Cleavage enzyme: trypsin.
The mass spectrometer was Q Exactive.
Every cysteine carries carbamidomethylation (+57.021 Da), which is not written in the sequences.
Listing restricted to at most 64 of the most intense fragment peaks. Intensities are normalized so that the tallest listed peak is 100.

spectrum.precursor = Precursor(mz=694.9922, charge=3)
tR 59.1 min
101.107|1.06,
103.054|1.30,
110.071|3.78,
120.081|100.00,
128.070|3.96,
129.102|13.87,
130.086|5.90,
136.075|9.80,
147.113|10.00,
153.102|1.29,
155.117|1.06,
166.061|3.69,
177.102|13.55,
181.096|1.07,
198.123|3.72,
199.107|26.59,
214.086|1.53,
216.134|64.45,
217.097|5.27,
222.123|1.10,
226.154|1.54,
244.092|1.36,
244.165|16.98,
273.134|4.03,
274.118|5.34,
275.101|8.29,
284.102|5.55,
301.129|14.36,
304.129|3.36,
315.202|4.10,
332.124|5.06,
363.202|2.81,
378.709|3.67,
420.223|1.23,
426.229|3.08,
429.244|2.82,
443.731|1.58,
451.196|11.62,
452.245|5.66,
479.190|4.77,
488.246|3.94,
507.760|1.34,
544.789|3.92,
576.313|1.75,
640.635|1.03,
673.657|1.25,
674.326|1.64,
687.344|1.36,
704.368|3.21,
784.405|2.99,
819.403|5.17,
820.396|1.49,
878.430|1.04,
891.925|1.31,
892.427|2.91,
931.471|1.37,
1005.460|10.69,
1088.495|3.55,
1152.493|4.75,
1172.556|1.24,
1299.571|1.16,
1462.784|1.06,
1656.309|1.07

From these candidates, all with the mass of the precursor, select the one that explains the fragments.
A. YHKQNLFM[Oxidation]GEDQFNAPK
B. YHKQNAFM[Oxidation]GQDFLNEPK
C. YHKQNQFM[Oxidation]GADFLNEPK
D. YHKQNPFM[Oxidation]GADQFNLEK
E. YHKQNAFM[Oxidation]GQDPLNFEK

Option: A; peptide: YHKQNLFM[Oxidation]GEDQFNAPK.

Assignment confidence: 0.99
Fragment assignments:
y1 147.11
y2 244.17
y3 315.20
y4 429.24
y5 576.31
y6 704.37
y7 819.40
y9 1005.46
y10 1152.49
y11 1299.57
y15 2+ 891.93
y16 3+ 640.64
b2 301.13
b6 784.41
b7 931.47
y1-H2O 129.10
y1-NH3 130.09
y2-H2O 226.15
y6-NH3 687.34
y10-CH4SO 1088.50
a2 273.13
prec-CH4SO 3+ 673.66
internal-DQ 244.09
K immonium 101.11
H immonium 110.07
F immonium 120.08
Y immonium 136.08